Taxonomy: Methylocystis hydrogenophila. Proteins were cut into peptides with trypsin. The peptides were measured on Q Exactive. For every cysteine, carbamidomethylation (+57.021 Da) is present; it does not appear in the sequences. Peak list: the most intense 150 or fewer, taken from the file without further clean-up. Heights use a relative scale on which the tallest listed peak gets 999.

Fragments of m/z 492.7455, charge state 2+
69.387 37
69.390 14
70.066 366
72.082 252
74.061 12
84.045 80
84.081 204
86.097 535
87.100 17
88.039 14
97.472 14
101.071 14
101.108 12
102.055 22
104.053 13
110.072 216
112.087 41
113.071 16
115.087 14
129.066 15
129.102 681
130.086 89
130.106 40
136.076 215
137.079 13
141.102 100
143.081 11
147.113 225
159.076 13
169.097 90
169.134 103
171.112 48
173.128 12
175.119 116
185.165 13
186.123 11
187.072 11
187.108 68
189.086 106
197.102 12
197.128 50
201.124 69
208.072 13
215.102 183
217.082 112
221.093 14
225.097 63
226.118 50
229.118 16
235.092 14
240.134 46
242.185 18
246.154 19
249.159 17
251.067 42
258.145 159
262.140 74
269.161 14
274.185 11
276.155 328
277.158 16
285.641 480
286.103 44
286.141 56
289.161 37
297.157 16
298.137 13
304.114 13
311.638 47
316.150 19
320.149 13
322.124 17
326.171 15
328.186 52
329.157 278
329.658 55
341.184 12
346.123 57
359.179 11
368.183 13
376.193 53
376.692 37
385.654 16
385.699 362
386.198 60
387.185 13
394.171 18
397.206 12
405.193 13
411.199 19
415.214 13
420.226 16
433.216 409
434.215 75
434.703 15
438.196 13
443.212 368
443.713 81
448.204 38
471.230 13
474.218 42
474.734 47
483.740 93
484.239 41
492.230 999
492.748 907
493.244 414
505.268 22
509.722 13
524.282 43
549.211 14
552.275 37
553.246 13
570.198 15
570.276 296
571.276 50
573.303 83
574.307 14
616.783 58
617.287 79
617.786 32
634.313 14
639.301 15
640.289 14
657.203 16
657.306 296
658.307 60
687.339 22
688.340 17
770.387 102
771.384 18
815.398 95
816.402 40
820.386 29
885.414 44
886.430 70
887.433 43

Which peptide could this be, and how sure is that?
1) VDLSHGSGGR, 99%

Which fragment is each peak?
72.082 immonium V, 86.097 immonium L/I, 87.100 immonium L/I isotope, 88.039 immonium D, 110.072 immonium H, 112.087 immonium R-17, 173.128 internal-LS-28, 175.119 y1, 187.108 a2, 197.102 internal-SH-28, 201.124 internal-LS, 215.102 b2, 225.097 internal-SH, 229.118 internal-DL, 285.641 y6^2, 286.141 y6^2 isotope, 289.161 y3, 298.137 internal-DLS-18, 316.150 internal-DLS, 320.149 y7-18^2, 328.186 b3, 329.157 y7^2, 329.658 y7^2 isotope, 376.193 y4, 385.699 y8^2, 386.198 y8^2 isotope, 397.206 b4-18, 415.214 b4, 433.216 y5, 434.215 y5 isotope, 434.703 y9-17^2, 443.212 y9^2, 443.713 y9^2 isotope, 483.740 precursor-18^2, 484.239 precursor-18^2 isotope, 492.748 precursor^2, 524.282 a5, 552.275 b5, 553.246 y6-17, 570.276 y6, 571.276 y6 isotope, 639.301 y7-18, 657.306 y7, 658.307 y7 isotope, 770.387 y8, 771.384 y8 isotope, 885.414 y9

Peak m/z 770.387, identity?
m/z 770.387 corresponds to y8, i.e. the last 8 residues (LSHGSGGR), charge 1+.